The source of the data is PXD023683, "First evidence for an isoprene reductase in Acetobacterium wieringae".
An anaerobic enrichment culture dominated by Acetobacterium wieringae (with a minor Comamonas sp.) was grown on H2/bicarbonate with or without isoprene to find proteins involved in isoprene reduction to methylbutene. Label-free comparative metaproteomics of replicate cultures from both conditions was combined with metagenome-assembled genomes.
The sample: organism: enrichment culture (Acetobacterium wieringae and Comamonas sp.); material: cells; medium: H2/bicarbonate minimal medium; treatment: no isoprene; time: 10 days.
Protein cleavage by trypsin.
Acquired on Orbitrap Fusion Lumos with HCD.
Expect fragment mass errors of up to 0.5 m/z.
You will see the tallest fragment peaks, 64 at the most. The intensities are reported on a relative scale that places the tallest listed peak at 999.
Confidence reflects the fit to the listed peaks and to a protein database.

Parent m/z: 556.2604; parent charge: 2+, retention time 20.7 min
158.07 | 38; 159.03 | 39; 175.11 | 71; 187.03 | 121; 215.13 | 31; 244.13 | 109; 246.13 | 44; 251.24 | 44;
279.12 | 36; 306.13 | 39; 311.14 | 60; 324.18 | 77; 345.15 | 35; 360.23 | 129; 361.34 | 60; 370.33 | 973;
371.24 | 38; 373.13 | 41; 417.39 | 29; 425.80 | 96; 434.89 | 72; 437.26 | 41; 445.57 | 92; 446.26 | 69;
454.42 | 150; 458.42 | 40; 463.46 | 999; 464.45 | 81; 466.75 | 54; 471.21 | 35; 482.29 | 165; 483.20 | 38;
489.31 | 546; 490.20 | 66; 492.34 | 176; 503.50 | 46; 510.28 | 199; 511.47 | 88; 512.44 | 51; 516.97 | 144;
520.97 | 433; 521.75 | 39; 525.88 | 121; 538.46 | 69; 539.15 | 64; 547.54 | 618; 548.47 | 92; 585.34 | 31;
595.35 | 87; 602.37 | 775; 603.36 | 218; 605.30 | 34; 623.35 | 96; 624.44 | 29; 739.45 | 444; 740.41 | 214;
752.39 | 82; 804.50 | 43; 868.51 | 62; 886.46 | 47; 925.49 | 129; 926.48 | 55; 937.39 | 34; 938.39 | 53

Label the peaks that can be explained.
y(1)	175.11
y(2)	246.13
y(3)	360.23
y(4)	489.31
y(5)	602.37
y(6)	739.45
y(6) 2+	370.33
y(7)	868.51
y(7) 2+	434.89
y(8)	925.49
y(8) 2+	463.46
y(9) 2+	520.97
b(2)	187.03
b(3)	244.13
b(4)	373.13
b(5)	510.28
b(6)	623.35
b(7)	752.39
b(9)	937.39
y(1)-NH3	158.07
y(4)-H2O	471.21
y(5)-NH3	585.34
y(8)-H2O 2+	454.42
b(6)-H2O	605.30
a(2)	159.03
a(4)	345.15
a(6)	595.35
parent-H2O 2+	547.54
y(4) isotope	490.20
b(5) isotope	511.47
y(5) isotope	603.36
b(6) isotope	624.44
y(6) isotope	740.41
y(8) isotope	926.48

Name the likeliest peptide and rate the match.
ADGEHLENAR, 0.99

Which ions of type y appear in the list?
y1, y2, y3, y4, y5, y6, y7, y8 and y9.

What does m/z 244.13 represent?
For m/z 244.13, the assignment is b(3): the first 3 residues (ADG), charge 1+.

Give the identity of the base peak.
At m/z 463.46: y(8) 2+, corresponding to the last 8 residues (GEHLENAR), charge 2+.